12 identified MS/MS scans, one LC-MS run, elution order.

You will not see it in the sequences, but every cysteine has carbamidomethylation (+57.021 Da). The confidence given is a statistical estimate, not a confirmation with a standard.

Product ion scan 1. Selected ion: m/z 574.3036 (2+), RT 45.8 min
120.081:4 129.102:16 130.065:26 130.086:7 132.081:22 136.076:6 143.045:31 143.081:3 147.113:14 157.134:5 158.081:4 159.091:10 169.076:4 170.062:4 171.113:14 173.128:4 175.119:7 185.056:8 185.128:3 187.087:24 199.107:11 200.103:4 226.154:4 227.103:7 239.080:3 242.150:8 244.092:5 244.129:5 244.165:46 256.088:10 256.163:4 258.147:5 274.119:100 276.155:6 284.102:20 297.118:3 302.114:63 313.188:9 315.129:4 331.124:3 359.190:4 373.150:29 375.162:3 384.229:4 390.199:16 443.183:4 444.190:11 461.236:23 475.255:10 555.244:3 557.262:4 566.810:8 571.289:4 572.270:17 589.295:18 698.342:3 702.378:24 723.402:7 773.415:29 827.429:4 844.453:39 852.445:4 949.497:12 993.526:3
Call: PTPESASFLAK (fairly confident)
Annotation:
120.081: immonium F
129.102: y(1)-H2O
130.086: y(1)-NH3
147.113: y(1)
171.113: a(2)
199.107: b(2)
475.255: y(9)++
723.402: y(7)
852.445: y(8)
949.497: y(9)
Looks chimeric with: DWAAIQANEK, 2+, precursor 573.28. Ions: y(2) 276.155, b(2) 302.114, b(3) 373.150, y(3) 390.199, b(4) 444.190, y(4) 461.236, y(5) 589.295, y(6) 702.378, y(7) 773.415, y(8) 844.453

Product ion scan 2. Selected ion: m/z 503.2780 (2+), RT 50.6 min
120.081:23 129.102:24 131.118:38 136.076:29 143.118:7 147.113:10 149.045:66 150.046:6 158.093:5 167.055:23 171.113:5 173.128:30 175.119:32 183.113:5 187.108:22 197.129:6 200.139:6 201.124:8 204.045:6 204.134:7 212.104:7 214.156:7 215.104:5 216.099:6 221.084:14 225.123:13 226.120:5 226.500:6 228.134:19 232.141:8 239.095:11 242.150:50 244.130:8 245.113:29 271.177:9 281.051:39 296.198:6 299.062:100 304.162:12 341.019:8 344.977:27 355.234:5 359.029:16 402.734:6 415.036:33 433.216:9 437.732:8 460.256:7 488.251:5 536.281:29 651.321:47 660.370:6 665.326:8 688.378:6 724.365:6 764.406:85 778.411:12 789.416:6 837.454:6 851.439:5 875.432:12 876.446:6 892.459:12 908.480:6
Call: LQLFANSGR (confident)
Annotation:
120.081: immonium F
158.093: y(1)-NH3
175.119: y(1)
214.156: a(2)
225.123: b(2)-NH3
232.141: y(2)
242.150: b(2)
355.234: b(3)
433.216: y(4)
437.732: y(8)-H2O++
460.256: internal-QLFA
651.321: y(6)
764.406: y(7)
875.432: y(8)-NH3
892.459: y(8)

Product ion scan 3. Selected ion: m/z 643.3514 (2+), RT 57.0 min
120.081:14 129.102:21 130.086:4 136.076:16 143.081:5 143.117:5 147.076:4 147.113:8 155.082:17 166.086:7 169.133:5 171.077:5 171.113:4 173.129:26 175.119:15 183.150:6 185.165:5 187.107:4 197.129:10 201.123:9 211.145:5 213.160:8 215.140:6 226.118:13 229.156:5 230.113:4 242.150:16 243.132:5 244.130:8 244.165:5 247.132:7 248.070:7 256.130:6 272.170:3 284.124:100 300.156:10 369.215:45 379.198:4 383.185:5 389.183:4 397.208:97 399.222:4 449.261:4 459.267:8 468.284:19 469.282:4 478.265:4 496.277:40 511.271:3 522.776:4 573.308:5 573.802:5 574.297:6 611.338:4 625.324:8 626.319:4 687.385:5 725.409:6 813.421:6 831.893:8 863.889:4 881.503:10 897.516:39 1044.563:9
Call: AAVM(ox)PLLDVGQR (confident)
Annotation:
143.081: b(2)
175.119: y(1)
242.150: b(3)
389.183: b(4)
449.261: y(8)++
459.267: y(4)
522.776: y(9)++
574.297: y(5)
687.385: y(6)
897.516: y(8)

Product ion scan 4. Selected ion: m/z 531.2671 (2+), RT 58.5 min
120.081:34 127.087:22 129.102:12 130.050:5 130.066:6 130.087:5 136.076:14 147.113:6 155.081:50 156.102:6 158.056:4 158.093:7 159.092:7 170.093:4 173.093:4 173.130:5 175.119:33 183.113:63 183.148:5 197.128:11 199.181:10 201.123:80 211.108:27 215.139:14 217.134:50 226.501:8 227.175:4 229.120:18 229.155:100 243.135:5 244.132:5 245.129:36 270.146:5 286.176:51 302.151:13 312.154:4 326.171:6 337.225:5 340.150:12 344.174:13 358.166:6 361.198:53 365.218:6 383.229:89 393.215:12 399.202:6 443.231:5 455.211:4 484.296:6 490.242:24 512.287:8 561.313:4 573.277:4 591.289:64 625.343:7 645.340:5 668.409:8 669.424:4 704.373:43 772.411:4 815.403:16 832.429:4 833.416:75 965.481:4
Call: EVELTEWR (confident)
Annotation:
158.093: y(1)-NH3
159.092: immonium W
175.119: y(1)
201.123: a(2)
211.108: b(2)-H2O
229.120: b(2)
340.150: b(3)-H2O
344.174: y(2)-NH3
361.198: y(2)
490.242: y(3)
573.277: y(4)-H2O
591.289: y(4)
704.373: y(5)
815.403: y(6)-H2O
833.416: y(6)

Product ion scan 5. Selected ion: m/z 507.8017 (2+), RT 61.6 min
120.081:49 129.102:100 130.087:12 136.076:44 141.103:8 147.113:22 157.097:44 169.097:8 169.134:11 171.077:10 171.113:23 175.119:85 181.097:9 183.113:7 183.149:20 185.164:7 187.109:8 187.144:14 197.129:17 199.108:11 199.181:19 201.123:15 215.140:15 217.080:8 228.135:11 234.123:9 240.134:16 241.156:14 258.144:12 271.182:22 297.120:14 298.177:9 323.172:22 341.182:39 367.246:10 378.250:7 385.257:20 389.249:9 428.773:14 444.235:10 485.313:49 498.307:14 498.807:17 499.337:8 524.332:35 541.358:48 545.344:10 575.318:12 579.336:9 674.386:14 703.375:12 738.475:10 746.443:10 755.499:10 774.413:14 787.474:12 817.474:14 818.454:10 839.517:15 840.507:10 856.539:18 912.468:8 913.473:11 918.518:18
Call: GAVLESLVAR (fairly confident)
Annotation:
175.119: y(1)
228.135: b(3)
545.344: y(5)
674.386: y(6)
787.474: y(7)

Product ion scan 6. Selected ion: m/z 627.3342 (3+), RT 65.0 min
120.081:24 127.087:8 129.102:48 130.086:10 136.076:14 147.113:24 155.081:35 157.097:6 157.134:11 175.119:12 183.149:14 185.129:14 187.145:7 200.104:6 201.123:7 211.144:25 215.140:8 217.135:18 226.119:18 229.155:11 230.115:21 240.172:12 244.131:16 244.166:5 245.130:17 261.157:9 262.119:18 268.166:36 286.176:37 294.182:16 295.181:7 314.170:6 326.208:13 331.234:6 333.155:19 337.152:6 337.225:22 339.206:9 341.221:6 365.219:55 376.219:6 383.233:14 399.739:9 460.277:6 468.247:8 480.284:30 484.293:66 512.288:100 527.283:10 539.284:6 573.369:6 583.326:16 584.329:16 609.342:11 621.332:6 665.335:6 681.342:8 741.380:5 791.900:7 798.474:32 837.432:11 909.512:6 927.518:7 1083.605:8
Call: LAITAGIGSDHVDLNAANK (fairly confident)
Annotation:
129.102: y(1)-H2O
130.086: y(1)-NH3
147.113: y(1)
157.134: a(2)
185.129: b(2)
244.131: y(2)-NH3
261.157: y(2)
621.332: precursor-H2O+++
741.380: y(15)++
791.900: y(16)++

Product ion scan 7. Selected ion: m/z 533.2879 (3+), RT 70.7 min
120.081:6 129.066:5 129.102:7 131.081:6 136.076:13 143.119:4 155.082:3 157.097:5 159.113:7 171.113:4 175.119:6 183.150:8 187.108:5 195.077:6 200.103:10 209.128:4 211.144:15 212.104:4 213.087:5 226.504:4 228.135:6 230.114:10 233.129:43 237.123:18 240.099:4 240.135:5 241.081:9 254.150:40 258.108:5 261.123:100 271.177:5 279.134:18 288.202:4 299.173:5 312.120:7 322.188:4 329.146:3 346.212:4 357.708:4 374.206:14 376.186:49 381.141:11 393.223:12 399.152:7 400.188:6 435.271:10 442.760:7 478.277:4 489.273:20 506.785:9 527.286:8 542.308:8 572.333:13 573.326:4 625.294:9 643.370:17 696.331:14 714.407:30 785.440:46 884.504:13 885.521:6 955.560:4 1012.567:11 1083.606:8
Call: QEASVAGAVAAAHFIR (confident)
Annotation:
120.081: immonium F
175.119: y(1)
200.103: internal-AGA
228.135: internal-VAG
230.114: a(2)
240.099: b(2)-H2O
241.081: b(2)-NH3
258.108: b(2)
271.177: y(2)-NH3
288.202: y(2)
299.173: internal-VAGA
312.120: b(3)-NH3
322.188: y(5)++
329.146: b(3)
357.708: y(6)++
393.223: y(7)++
399.152: b(4)-NH3
435.271: y(3)
442.760: y(8)++
478.277: y(9)++
506.785: y(10)++
527.286: precursor-H2O+++
542.308: y(11)++
572.333: y(4)
625.294: b(7)-H2O
643.370: y(5)
696.331: b(8)-H2O
714.407: y(6)
785.440: y(7)
884.504: y(8)
955.560: y(9)
1012.567: y(10)
1083.606: y(11)

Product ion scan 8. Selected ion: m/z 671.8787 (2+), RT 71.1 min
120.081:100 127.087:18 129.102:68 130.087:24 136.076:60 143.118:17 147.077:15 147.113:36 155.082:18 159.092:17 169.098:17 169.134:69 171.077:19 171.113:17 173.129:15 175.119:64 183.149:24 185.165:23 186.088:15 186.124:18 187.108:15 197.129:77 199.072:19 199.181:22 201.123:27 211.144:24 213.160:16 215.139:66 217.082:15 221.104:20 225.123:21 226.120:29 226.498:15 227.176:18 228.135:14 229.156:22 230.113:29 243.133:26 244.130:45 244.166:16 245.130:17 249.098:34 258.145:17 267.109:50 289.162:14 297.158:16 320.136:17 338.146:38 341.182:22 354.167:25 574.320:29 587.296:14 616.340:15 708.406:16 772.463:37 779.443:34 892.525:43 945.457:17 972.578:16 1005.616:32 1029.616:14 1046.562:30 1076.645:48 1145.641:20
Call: EHALLAYTLGVR (confident)
Annotation:
136.076: immonium Y
175.119: y(1)
249.098: b(2)-H2O
267.109: b(2)
320.136: b(3)-H2O
338.146: b(3)
708.406: y(6)
779.443: y(7)
892.525: y(8)
1005.616: y(9)
1076.645: y(10)

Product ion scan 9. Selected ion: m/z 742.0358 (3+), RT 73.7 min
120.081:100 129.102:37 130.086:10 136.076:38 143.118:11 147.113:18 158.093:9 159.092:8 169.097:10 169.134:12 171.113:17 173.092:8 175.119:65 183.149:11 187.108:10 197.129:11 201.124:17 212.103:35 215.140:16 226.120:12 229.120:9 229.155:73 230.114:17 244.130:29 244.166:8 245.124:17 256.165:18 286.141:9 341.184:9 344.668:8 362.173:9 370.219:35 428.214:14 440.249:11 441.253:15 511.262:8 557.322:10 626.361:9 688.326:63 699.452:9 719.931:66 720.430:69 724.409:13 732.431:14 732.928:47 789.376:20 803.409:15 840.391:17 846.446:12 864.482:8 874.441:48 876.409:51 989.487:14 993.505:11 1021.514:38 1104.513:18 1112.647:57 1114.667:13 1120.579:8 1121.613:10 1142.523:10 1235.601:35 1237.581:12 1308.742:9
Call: TERPVGYAFVDLSTPTEADR (fairly confident)
Annotation:
120.081: immonium F
136.076: immonium Y
158.093: y(1)-NH3
175.119: y(1)
286.141: internal-STP
344.668: y(6)++
362.173: internal-FVD
511.262: b(9)++
688.326: y(6)
789.376: y(7)
803.409: b(7)
846.446: a(8)
874.441: b(8)
876.409: y(8)
989.487: y(9)
1021.514: b(9)
1104.513: y(10)
1120.579: b(10)
1235.601: b(11)

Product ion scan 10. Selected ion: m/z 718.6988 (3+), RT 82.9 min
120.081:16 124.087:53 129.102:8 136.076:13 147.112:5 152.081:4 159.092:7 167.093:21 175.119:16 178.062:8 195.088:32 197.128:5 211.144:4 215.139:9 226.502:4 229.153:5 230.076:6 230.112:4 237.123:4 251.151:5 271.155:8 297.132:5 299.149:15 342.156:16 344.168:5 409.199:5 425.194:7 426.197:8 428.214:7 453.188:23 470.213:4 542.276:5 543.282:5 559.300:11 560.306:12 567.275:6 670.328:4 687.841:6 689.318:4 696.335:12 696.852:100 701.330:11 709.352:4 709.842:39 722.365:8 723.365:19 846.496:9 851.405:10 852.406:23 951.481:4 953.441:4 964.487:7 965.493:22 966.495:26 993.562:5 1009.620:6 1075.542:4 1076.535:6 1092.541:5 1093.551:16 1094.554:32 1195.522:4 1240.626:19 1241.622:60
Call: HLPVM(ox)DENQDISGILDITK (fairly confident)
Annotation:
129.102: y(1)-H2O
147.112: y(1)
251.151: b(2)
689.318: b(12)-H2O++
723.365: y(13)++
846.496: y(8)
1195.522: b(10)

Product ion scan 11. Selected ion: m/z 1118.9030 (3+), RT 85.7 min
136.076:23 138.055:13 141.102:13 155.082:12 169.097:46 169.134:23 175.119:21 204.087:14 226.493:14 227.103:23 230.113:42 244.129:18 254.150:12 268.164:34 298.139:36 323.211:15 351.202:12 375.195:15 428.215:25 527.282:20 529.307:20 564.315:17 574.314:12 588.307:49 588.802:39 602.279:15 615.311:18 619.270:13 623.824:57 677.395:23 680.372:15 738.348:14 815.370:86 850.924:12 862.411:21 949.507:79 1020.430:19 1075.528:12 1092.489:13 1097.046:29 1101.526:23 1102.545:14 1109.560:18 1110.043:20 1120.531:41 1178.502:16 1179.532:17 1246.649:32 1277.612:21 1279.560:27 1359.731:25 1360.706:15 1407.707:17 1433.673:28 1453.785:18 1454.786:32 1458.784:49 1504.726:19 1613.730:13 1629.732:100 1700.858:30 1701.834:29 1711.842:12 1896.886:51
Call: LAEHLISANPEALVPAVPGPVTSAGAGTDEDEAR (fairly confident)
Annotation:
141.102: internal-PA-CO
155.082: internal-PG
169.097: internal-PA
175.119: y(1)
227.103: internal-PE
230.113: internal-AGT
254.150: internal-VPG
268.164: internal-VPA
298.139: internal-PEA
351.202: internal-VPGP
375.195: y(3)
564.315: b(5)
588.307: b(11)++
615.311: b(12)-NH3++
619.270: y(5)
623.824: b(12)++
677.395: b(6)
680.372: b(13)++
738.348: y(15)++
815.370: y(17)++
949.507: b(9)
1020.430: y(10)
1178.502: y(12)
1246.649: b(12)
1279.560: y(13)
1359.731: b(13)
1458.784: b(14)
1629.732: y(17)
1896.886: y(20)

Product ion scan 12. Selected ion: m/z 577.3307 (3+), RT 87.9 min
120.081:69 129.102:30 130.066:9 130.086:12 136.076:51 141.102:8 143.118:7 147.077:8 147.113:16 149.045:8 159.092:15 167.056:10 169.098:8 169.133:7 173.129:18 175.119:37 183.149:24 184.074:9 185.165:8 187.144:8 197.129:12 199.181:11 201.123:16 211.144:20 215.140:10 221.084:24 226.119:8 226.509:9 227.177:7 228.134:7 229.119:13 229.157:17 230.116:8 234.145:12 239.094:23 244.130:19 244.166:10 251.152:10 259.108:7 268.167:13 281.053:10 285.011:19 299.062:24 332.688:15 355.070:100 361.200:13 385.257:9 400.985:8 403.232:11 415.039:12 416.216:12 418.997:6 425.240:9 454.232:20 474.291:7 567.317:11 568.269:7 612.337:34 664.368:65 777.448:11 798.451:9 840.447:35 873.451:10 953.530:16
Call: KDTAPVIDLLPLGYSK (confident)
Annotation:
129.102: y(1)-H2O
130.086: y(1)-NH3
136.076: immonium Y
147.113: y(1)
226.119: b(2)-H2O
234.145: y(2)
244.130: b(2)
268.167: internal-APV
332.688: y(6)++
416.216: b(4)
425.240: internal-PVID
454.232: y(4)
567.317: y(5)
612.337: b(6)
664.368: y(6)
777.448: y(7)
840.447: b(8)
953.530: b(9)

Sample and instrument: The sample was taken from Sporothrix sp. Enzymatic digestion was performed using trypsin. Recorded with HCD fragmentation (instrument: Orbitrap Exploris 480).